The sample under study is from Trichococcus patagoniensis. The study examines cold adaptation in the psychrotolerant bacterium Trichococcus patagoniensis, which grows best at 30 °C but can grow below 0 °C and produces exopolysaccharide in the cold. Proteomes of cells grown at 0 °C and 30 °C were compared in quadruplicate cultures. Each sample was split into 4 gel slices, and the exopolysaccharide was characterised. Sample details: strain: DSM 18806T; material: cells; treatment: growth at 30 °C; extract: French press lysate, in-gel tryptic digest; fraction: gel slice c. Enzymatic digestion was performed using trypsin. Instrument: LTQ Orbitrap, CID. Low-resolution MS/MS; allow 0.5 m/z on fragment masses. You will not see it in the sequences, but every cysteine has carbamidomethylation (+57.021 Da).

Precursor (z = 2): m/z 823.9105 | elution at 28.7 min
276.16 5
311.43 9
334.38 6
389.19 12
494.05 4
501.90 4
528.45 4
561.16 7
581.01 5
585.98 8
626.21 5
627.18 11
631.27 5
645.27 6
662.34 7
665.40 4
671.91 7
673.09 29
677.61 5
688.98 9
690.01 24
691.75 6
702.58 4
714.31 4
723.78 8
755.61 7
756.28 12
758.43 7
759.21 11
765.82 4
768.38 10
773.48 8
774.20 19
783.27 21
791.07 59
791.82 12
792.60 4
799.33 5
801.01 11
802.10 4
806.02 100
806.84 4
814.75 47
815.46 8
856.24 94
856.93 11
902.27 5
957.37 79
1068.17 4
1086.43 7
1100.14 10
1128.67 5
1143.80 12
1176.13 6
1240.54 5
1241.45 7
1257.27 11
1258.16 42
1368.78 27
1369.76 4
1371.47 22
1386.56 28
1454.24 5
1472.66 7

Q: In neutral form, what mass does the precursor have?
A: First m/z − 1.00728, then × 2: 1645.806 Da.

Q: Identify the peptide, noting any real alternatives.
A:
1. LM[Oxidation]ENGETPEQILTR, near certain, 99%

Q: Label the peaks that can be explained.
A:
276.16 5 y2
311.43 9 none
334.38 6 none
389.19 12 y3
494.05 4 none
501.90 4 none
528.45 4 none
561.16 7 b5
581.01 5 none
585.98 8 none
626.21 5 none
627.18 11 none
631.27 5 none
645.27 6 none
662.34 7 none
665.40 4 none
671.91 7 none
673.09 29 b6-NH3
677.61 5 none
688.98 9 none
690.01 24 b6
691.75 6 none
702.58 4 none
714.31 4 none
723.78 8 none
755.61 7 none
756.28 12 none
758.43 7 none
759.21 11 y6
765.82 4 none
768.38 10 none
773.48 8 none
774.20 19 b7-NH3
783.27 21 none
791.07 59 b7
791.82 12 none
792.60 4 none
799.33 5 none
801.01 11 none
802.10 4 none
806.02 100 none
806.84 4 none
814.75 47 p-H2O^2
815.46 8 none
856.24 94 y7
856.93 11 none
902.27 5 none
957.37 79 y8
1068.17 4 none
1086.43 7 y9
1100.14 10 none
1128.67 5 none
1143.80 12 none
1176.13 6 none
1240.54 5 none
1241.45 7 b11-NH3
1257.27 11 y11
1258.16 42 b11
1368.78 27 none
1369.76 4 none
1371.47 22 b12
1386.56 28 y12
1454.24 5 none
1472.66 7 b13

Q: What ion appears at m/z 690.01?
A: Identity of m/z 690.01: b6 - the first 6 residues (LMENGE), charge 1+.

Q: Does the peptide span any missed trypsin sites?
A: No missed cleavages.

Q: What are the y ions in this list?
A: y2, y3, y6, y7, y8, y9, y11 and y12.

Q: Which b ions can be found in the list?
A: b5, b6, b7, b11, b12 and b13.